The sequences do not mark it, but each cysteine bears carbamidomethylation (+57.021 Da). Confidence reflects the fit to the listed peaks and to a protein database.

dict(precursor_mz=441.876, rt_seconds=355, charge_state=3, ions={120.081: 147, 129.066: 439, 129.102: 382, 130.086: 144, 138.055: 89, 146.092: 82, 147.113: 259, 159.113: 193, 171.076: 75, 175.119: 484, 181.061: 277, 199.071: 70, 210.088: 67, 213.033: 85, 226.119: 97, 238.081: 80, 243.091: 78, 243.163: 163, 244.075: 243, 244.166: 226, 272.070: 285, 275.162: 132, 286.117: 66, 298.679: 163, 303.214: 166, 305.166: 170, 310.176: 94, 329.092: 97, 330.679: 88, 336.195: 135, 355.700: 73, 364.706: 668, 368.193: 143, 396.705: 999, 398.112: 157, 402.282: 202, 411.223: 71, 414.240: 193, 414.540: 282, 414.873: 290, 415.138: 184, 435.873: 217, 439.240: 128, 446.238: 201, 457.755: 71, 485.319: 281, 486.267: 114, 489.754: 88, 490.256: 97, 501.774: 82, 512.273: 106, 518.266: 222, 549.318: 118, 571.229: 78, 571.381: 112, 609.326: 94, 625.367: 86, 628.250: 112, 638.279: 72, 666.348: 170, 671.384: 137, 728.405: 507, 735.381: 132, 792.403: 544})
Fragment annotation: y1 +R at 175.119 | y2 +K at 303.214 | y3 +V at 402.282 | y4 +M[Oxidation] at 549.318 | y4++ at 275.162 | y6 +GE at 735.381 | y6++ at 368.193 | y7 +G at 792.403 | y7++ at 396.705 | y8++ +V at 446.238 | y9++ +S at 489.754 | y10++ +G at 518.266 | y4-CH4SO at 485.319 | y4-CH4SO++ at 243.163 | y5-H2O++ at 330.679 | y6-CH4SO at 671.384 | y6-CH4SO++ at 336.195 | y7-CH4SO at 728.405 | y7-CH4SO++ at 364.706 | y8-CH4SO++ at 414.240 | y9-CH4SO++ at 457.755 | y10-CH4SO++ at 486.267 | b2-NH3 at 272.070 | b3-NH3 at 329.092 | b4-H2O at 415.138 | b6-H2O at 571.229 | b7-H2O at 628.250 | precursor-H2O+++ at 435.873 | y9++ iso1 at 490.256
Potential peptides:
- QCGSVGGEM[Oxidation]VKR: high
PTMs: oxidation on M9
Formula: C51H90N18O19S2
Theoretical neutral mass: 1322.6071 Da
Stretches of unproven order: Q1-C2, G7-E8

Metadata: Recorded for this sample: organism: human gut microbiota; material: fecal microbes (stool). Cleavage enzyme: trypsin. Setup: Orbitrap Fusion, HCD.